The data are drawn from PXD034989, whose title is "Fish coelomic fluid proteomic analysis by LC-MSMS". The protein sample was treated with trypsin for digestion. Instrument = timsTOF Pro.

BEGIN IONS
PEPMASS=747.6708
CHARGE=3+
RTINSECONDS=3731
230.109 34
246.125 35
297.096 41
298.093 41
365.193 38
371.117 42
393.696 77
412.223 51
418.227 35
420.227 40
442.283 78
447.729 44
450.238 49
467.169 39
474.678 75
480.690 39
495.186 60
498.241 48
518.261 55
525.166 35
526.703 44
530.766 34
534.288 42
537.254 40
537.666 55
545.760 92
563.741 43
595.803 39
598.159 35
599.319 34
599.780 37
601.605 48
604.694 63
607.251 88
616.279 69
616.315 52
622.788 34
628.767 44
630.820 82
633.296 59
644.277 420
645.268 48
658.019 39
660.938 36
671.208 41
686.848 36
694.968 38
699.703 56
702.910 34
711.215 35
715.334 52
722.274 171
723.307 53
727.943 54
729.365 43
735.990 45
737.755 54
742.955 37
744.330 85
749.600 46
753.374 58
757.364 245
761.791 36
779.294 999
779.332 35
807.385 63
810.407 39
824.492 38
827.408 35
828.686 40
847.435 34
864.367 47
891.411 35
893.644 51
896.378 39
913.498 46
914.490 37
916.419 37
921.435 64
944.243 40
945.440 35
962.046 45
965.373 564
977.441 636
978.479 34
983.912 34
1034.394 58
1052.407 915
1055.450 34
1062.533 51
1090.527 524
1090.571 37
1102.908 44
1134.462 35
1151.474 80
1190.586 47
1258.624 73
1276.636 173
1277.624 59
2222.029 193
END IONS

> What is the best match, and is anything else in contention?
NQTHYIYGIVSWGDNC[+57.0215]GEK (99%)

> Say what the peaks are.
474.678	y8-NH3²⁺
526.703	y9²⁺
537.254	b9-NH3²⁺
545.760	b9²⁺
607.251	y5
616.279	a5
644.277	b5
722.274	y6
729.365	a6
757.364	b6
779.294	y7
965.373	y8
977.441	b8
1034.394	y9-H2O
1052.407	y9
1062.533	a9
1090.527	b9
1134.462	y10-NH3
1151.474	y10
1258.624	b11-H2O
1276.636	b11

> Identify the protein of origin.
trypsin (A0A8C2J0K8, Cyprinus carpio), residues 572 to 590 (shared; other genes: 5).

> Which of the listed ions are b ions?
b5, b6, b8, b9 and b11.